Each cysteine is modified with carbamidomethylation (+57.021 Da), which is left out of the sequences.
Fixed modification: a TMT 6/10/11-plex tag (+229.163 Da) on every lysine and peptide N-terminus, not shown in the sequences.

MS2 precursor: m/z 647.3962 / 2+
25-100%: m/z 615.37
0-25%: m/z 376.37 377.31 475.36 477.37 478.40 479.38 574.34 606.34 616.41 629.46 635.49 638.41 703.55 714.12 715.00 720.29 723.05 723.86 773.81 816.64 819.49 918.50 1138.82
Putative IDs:
- TM[Oxidation]LEVVK (confidence 90%)
Precursor error: -0.1 ppm
Bond coverage: 2 of 6
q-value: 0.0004
Order taken from the database: T1-V5
Ion assignments:
376.37	y1
475.36	y2
819.49	b5
638.41	p-H2O++
377.31	y1 isotope

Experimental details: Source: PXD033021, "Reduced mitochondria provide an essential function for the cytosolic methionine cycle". Derived from Paratrimastix pyriformis. Sample conditions: material: cells; tmt channels: differential centrifugation subcellular fractions (LOPIT). The protein sample was treated with trypsin for digestion. MS2 spectra: CID, acquired on Orbitrap Fusion. Fragments were measured at unit resolution, so match them within 0.5 m/z.